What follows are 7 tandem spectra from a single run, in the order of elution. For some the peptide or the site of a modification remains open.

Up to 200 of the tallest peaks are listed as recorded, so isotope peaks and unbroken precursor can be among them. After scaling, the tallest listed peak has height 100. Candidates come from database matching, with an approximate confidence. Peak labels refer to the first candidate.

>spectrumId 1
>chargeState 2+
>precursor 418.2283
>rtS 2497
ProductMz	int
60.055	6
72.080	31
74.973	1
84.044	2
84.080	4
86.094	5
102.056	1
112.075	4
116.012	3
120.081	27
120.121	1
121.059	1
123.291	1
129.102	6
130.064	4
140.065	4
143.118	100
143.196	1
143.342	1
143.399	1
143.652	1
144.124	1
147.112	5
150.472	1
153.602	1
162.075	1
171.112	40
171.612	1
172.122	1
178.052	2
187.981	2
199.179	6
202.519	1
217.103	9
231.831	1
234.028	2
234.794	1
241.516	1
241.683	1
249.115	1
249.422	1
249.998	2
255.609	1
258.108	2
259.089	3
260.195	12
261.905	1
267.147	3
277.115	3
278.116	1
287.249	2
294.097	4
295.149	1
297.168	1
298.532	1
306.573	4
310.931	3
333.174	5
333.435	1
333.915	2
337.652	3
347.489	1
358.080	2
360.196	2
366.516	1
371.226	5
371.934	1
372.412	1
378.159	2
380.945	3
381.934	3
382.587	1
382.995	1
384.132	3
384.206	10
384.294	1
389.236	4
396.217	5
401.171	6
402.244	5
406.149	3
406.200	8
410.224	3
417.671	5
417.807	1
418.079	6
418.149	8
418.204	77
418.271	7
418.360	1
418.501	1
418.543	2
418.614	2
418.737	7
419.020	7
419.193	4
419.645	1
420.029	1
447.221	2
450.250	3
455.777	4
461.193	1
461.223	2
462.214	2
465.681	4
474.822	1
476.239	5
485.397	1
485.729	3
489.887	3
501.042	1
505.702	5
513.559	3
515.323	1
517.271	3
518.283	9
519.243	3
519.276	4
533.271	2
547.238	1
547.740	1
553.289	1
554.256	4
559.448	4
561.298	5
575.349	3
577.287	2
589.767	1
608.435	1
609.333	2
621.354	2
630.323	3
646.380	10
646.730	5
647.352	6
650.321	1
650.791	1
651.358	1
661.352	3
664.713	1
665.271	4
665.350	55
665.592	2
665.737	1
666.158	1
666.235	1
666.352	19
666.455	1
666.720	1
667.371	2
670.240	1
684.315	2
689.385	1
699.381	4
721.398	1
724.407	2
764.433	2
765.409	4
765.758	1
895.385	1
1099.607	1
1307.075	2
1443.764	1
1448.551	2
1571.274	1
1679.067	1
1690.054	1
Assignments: V immonium (72.080), E-H2O immonium (84.044), K-NH3 immonium (84.080), L/I immonium (86.094), F immonium (120.081), y1-H2O (129.102), a2 (143.118), y1 (147.112), b2 (171.112), internal-EE (259.089), y2 (260.195), internal-FE (277.115), internal-FE isotope (278.116), y5++ (333.174), y3-H2O (371.226), y3 (389.236), b4 (447.221), y4 (518.283), internal-FEEL (519.243), y5 (665.350)
Peptide call: AVFEELK
Match probability: 90%
Mods: none
Molecular formula: C39H62N8O12

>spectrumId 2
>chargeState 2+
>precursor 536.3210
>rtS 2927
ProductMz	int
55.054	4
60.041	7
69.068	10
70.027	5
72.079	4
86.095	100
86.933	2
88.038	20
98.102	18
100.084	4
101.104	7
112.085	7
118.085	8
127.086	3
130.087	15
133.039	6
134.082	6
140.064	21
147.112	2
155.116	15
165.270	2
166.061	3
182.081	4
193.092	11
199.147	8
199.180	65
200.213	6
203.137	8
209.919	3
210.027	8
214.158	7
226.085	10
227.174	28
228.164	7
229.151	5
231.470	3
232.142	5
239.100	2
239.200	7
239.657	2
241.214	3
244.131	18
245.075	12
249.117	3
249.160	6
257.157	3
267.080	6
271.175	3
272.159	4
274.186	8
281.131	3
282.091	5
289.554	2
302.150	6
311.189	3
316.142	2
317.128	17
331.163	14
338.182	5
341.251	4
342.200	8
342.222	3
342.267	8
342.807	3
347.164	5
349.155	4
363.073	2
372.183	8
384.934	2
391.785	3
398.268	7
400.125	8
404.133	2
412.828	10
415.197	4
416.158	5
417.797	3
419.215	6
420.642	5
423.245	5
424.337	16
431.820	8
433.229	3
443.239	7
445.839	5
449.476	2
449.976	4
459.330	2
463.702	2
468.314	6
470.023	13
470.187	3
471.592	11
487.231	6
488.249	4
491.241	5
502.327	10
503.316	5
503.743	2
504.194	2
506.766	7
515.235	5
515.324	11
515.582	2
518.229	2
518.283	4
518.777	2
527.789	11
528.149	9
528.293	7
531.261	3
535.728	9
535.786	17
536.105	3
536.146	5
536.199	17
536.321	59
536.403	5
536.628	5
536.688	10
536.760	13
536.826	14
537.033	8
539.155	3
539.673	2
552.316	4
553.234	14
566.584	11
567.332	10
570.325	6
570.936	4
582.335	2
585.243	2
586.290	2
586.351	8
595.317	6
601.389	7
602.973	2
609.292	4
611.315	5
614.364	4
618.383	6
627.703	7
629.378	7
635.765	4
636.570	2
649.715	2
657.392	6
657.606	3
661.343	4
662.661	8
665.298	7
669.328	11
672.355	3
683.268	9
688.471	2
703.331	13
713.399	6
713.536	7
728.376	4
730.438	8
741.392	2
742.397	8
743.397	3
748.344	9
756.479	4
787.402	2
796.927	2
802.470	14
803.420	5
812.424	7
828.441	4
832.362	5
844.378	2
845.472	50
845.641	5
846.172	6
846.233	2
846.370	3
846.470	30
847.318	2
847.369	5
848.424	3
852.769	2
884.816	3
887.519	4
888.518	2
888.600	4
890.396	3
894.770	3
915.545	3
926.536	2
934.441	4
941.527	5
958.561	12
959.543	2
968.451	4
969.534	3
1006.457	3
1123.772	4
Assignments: V immonium (72.079), L/I immonium (86.095), D immonium (88.038), y1-NH3 (130.087), y1 (147.112), a2 (199.180), b2 (227.174), b3 (342.200), y7++ (423.245), y4 (502.327), precursor++ (536.321), y5 (601.389), y6 (730.438), y7-NH3 (828.441), y7 (845.472), y8-NH3 (941.527), y8 (958.561)
Peptide call: IIDEVK(carb)ALK
Match probability: 75%
Alternative assignments: IIDEVKALK(carb) (15%)
Too few site-determining ions to place the modification firmly.

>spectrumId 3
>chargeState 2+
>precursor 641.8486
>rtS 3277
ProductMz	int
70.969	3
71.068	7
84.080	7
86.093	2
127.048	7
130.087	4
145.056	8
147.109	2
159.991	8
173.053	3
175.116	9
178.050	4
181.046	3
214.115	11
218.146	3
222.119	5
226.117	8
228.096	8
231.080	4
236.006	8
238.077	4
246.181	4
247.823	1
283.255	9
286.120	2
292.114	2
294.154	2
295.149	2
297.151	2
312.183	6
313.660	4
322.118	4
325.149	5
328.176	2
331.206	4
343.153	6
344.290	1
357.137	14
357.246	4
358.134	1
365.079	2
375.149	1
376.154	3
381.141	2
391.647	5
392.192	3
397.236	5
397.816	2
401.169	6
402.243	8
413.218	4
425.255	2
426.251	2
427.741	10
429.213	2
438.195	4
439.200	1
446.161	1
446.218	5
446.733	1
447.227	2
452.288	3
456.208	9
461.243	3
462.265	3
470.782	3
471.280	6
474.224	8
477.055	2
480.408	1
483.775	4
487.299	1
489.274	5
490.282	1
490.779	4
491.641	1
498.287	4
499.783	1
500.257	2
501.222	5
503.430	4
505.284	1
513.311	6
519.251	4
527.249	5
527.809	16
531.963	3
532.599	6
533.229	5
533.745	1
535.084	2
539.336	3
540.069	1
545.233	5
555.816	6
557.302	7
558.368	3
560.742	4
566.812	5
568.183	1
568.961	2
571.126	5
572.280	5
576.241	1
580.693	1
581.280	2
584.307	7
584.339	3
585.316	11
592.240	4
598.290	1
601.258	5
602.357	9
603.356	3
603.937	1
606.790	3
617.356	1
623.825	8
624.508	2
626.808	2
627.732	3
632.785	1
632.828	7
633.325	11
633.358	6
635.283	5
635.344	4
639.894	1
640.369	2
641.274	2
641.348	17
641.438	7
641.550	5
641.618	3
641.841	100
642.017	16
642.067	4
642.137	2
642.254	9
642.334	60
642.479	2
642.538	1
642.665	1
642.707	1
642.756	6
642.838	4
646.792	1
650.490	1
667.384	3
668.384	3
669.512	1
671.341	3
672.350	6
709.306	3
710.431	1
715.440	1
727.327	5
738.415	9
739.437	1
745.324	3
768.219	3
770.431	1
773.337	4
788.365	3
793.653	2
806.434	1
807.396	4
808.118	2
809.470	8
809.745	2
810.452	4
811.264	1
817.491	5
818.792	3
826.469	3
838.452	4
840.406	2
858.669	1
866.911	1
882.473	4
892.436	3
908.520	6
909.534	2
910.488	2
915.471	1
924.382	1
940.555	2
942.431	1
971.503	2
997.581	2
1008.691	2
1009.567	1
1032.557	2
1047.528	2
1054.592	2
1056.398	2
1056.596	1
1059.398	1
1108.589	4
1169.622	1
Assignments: L/I immonium (86.093), b2 (173.053), y1 (175.116), y2-NH3 (295.149), y2 (312.183), b4-H2O (357.137), b4 (375.149), y3 (425.255), a5 (446.218), b5-H2O (456.208), b5 (474.224), y9++ (505.284), b6-H2O (527.249), y10++ (555.816), y11++ (584.339), b7-H2O (598.290), precursor-H2O++ (632.828), precursor-NH3++ (633.325), precursor++ (641.841), y5 (667.384), b8-H2O (727.327), y6 (738.415), b8 (745.324), y7 (809.470), b9-H2O (840.406), y8 (908.520), b10 (971.503), y9 (1009.567)
Peptide call: N(deam)GTTVAAELIHR
Match probability: 90%
Mods: deamidation on N1
Molecular formula: C54H91N17O19

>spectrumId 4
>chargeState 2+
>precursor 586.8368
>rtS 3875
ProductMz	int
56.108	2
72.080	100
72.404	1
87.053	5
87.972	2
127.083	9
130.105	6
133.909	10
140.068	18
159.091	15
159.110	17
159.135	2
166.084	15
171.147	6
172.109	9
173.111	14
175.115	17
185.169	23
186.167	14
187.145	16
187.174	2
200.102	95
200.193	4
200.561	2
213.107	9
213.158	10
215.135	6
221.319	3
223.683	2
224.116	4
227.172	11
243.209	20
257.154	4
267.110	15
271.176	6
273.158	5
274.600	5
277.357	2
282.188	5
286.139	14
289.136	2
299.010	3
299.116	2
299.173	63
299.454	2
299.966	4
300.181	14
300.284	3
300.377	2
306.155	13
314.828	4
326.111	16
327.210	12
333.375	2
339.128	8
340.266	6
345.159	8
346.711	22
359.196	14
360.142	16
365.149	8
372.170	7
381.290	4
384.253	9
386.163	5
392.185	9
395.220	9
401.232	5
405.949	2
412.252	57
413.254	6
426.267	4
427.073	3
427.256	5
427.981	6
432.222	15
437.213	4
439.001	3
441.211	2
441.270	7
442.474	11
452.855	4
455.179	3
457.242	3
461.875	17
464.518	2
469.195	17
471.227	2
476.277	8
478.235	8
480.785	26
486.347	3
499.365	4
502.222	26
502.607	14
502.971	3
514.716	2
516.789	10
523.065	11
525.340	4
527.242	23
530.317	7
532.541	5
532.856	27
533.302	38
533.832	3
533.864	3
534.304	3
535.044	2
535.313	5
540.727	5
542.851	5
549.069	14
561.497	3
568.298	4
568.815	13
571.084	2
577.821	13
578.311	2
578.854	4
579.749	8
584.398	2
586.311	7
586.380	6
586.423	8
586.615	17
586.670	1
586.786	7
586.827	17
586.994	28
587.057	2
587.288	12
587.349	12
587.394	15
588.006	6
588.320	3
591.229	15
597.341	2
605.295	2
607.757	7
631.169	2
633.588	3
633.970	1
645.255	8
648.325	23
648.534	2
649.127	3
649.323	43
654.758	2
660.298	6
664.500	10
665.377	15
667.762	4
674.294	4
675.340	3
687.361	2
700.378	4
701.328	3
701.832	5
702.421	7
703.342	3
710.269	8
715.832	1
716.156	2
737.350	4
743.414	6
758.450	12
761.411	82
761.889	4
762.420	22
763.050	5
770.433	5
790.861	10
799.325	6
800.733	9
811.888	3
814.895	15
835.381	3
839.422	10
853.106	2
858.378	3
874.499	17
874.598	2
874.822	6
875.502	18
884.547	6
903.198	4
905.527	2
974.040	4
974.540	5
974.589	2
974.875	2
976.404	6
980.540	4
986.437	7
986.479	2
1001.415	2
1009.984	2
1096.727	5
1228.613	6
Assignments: V immonium (72.080), a2 (172.109), y1 (175.115), b2 (200.102), y2-NH3 (257.154), a3 (271.176), internal-IDG (286.139), b3 (299.173), b4 (412.252), b4 isotope (413.254), internal-VIID (441.270), y4 (476.277), b5 (525.340), y5 (533.302), y5 isotope (534.304), precursor-H2O++ (577.821), precursor-NH3++ (578.311), y6 (648.325), y7-H2O (743.414), y7 (761.411), y7 isotope (762.420), y8 (874.499), y8 isotope (875.502), b10-H2O (980.540)
Peptide call: (carb)-GVVIIDGTTVR
Match probability: 90%
Mods: carbamylation on the N-terminus
Molecular formula: C50H89N15O17

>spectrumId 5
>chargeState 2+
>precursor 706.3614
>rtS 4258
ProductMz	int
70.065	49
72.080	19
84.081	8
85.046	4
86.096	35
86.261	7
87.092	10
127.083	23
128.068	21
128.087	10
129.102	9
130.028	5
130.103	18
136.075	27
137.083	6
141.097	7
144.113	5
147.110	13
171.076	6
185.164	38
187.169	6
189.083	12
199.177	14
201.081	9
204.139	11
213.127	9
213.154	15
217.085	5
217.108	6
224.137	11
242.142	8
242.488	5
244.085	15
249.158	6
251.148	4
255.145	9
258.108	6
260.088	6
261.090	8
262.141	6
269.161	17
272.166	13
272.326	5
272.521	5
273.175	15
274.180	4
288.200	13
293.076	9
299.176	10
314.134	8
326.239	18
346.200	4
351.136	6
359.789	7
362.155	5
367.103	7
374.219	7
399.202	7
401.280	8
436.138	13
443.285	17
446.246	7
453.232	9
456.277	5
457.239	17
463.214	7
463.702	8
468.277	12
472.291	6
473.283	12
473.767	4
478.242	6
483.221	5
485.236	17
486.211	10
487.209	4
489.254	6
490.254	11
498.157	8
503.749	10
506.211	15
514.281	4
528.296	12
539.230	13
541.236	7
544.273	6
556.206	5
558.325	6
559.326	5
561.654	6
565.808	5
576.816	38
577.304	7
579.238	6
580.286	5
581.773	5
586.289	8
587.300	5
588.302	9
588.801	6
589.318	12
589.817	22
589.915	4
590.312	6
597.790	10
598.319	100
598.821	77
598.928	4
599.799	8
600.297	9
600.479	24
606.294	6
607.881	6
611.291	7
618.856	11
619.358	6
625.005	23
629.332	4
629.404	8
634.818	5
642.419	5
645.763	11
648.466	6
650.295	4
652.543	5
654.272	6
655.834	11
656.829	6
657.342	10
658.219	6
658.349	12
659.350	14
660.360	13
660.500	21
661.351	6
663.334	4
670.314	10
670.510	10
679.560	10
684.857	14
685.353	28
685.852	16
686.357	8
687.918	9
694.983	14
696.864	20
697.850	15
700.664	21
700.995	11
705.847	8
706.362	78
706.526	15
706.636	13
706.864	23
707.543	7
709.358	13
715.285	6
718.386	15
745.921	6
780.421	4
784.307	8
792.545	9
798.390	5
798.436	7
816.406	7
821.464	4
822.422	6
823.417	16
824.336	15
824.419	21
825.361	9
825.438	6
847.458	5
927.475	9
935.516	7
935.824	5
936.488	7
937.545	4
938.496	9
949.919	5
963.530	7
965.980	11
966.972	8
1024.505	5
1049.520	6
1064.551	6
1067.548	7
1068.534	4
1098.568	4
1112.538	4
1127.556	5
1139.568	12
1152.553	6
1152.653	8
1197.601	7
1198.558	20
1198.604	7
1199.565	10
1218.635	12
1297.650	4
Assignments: P immonium (70.065), V immonium (72.080), K-NH3 immonium (84.081), L/I immonium (86.096), y1-H2O (129.102), Y immonium (136.075), y1 (147.110), a2 (189.083), b2 (217.085), b3 (314.134), y3 (457.239), b8++ (478.242), b4 (485.236), y4 (586.289), y9-H2O++ (589.318), y9-NH3++ (589.817), y9++ (598.319), y9++ isotope (598.821), y10++ (655.834), y5 (685.353), y5 isotope (686.357), precursor-NH3++ (697.850), b6-H2O (709.358), y6-H2O (780.421), y6 (798.436), y7 (927.475), y8 (1098.568)
Peptide call: TDPK(carb)ELVEFYK
Match probability: 65%

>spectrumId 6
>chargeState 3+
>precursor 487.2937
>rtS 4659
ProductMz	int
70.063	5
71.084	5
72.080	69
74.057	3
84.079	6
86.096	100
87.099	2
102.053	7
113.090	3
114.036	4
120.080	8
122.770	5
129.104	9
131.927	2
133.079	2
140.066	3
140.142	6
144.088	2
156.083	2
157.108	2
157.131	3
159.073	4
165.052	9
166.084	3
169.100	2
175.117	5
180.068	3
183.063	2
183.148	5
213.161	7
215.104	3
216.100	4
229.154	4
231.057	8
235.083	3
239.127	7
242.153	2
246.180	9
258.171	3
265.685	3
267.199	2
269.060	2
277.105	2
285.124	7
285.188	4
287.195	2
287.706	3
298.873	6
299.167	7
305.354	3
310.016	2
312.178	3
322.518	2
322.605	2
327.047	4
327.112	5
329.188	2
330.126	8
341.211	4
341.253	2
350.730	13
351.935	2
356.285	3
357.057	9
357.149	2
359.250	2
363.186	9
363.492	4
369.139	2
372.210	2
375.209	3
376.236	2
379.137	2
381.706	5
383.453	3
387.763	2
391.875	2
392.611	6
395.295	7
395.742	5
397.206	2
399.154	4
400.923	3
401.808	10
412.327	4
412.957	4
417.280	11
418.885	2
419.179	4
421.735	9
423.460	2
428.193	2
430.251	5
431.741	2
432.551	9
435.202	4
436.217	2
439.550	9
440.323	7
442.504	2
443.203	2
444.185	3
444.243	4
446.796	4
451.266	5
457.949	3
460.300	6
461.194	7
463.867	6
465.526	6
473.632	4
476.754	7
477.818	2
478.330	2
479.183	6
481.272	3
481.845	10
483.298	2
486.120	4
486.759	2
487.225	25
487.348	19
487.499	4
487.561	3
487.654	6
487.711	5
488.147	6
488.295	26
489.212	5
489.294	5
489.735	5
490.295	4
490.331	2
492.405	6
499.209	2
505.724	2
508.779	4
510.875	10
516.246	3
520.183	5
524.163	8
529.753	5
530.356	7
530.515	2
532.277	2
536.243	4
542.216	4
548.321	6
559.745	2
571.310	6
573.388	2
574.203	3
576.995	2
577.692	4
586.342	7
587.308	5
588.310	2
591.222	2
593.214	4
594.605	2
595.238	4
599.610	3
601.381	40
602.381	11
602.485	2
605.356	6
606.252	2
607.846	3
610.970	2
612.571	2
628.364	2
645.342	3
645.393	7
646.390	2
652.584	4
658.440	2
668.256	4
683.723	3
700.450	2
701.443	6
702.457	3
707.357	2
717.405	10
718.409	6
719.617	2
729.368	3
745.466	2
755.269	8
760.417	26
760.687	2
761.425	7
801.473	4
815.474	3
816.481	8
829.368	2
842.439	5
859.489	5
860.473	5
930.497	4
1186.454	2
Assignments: V immonium (72.080), L/I immonium (86.096), L/I immonium isotope (87.099), F immonium (120.080), y1-H2O (129.104), y2-NH3 (229.154), y2 (246.180), y4++ (265.685), internal-VDD (330.126), b6++ (350.730), b3 (375.209), y3 (417.280), y7-NH3++ (421.735), y7++ (430.251), y4 (530.356), a5 (573.388), b5 (601.381), b5 isotope (602.381), b10++ (607.846), y5-NH3 (628.364), y5 (645.393), b6 (700.450), y6 (760.417), y6 isotope (761.425), b7 (815.474), y7 (859.489), b8 (930.497)
Peptide call: RFALLVDDLK(carb)VK
Match probability: 60%
Alternative assignments: RFALLVDDLKVK(carb) (30%)
Too few site-determining ions to place the modification firmly.

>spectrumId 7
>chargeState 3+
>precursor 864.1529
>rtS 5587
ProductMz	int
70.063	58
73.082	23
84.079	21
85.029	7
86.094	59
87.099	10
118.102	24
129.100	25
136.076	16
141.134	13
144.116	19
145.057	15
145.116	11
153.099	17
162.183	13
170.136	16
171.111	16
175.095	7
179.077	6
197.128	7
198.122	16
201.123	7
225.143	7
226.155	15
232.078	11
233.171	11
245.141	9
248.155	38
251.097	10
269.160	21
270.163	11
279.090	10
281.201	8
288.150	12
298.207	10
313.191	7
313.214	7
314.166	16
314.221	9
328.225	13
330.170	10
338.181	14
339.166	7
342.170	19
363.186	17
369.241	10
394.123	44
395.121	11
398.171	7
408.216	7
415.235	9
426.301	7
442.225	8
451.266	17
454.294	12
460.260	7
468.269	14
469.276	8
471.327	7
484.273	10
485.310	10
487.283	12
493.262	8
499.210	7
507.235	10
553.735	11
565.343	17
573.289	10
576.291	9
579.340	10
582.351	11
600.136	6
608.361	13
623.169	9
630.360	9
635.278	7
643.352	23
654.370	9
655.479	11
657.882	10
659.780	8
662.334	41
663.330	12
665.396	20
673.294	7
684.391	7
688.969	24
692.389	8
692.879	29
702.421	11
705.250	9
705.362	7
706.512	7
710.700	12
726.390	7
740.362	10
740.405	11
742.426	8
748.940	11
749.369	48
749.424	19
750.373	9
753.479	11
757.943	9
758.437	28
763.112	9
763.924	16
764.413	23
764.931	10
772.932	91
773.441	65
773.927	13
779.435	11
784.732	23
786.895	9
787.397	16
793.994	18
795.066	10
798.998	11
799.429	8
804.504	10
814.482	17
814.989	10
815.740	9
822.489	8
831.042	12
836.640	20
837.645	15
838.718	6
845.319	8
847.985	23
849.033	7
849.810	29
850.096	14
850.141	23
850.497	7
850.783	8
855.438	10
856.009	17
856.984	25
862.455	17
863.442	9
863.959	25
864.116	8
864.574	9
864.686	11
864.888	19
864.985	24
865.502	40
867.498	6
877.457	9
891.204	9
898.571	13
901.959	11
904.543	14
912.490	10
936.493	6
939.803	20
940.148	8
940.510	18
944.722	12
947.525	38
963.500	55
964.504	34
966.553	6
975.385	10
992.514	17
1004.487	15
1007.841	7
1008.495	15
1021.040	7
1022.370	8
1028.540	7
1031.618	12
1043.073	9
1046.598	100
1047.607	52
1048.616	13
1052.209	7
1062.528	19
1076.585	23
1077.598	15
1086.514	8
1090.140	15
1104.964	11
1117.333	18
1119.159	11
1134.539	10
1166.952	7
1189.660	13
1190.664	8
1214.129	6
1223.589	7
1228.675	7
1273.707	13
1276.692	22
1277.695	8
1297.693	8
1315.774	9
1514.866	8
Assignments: P immonium (70.063), L/I immonium (86.094), L/I immonium isotope (87.099), b2-H2O (153.099), b2 (171.111), internal-VP (197.128), internal-SL (201.123), internal-PK(carb) (269.160), internal-LLT (328.225), y3 (363.186), b5 (454.294), internal-PK(carb)SL (469.276), internal-K(carb)SLL (485.310), b6-NH3 (565.343), b6 (582.351), b12++ (657.882), y6 (662.334), b13-H2O++ (692.389), b13-NH3++ (692.879), b14-H2O++ (748.940), y7 (749.369), b14-NH3++ (749.424), y7 isotope (750.373), b14++ (757.943), y14-H2O++ (763.924), y14-NH3++ (764.413), y14++ (772.932), y14++ isotope (773.441), b15++ (814.482), b15++ isotope (814.989), b16-H2O++ (856.009), y8 (862.455), b9 (947.525), y9 (963.500), y9 isotope (964.504), b10 (1046.598), b10 isotope (1047.607), b10 2nd isotope (1048.616), y10 (1076.585), y11 (1189.660), y11 isotope (1190.664), y12 (1276.692), y12 isotope (1277.695), b14 (1514.866)
Peptide call: LGAVLQHEVVPK(carb)SLLTISGEIDTK
Match probability: 90%
Mods: carbamylation on K12
Molecular formula: C115H196N30O37

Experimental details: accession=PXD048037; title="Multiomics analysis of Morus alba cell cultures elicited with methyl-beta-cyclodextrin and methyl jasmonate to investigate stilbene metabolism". Source species: Morus alba. Sample conditions: material: suspension culture cells; extract: total protein, phenol extraction, tryptic digest. Peptides were generated by digestion with trypsin. Instrument: 6550 iFunnel Q-TOF LC/MS; fragmentation: CID.